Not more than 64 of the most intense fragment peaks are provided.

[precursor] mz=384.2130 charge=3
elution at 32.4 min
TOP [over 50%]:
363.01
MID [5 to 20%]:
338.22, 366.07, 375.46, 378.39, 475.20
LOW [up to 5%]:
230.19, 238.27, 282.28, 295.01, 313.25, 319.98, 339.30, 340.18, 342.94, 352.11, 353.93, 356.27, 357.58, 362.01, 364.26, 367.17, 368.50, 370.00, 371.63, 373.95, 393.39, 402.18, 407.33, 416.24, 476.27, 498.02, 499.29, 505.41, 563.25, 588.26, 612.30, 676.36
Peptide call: [TMT6plex]-SVM[Oxidation]LHYR (very high)
Modifications: a TMT 6/10/11-plex tag on the N-terminus and oxidation on M3
Elemental formula: C48[13C]4H84N13[15N]O13S
Calculated mass: 1149.6168 Da
Intensity explained: 19%
Bond coverage: 4 of 6
Source protein: Seipin (BSCL2, Q96G97)
Residues: 146-152
Neutral mass: 1149.617 Da
Fragment matches: 378.39 (parent-H2O+++); 338.22 (y2); 475.20 (y3); 416.24 (b2); 238.27 (y3++); 588.26 (y4); 563.25 (b3); 476.27 (y3 isotope)

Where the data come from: Sample species: Homo sapiens. Sample details: run type: fraction series; material: hiPSC-derived pancreatic endocrine cells and adult pancreatic islets (mixed in TMT pool); extract: basic pH reversed-phase peptide fraction. Protein digestion was performed with trypsin. MS2 spectra: CID, acquired on Orbitrap Fusion. Fragment m/z values are accurate only to about 0.5.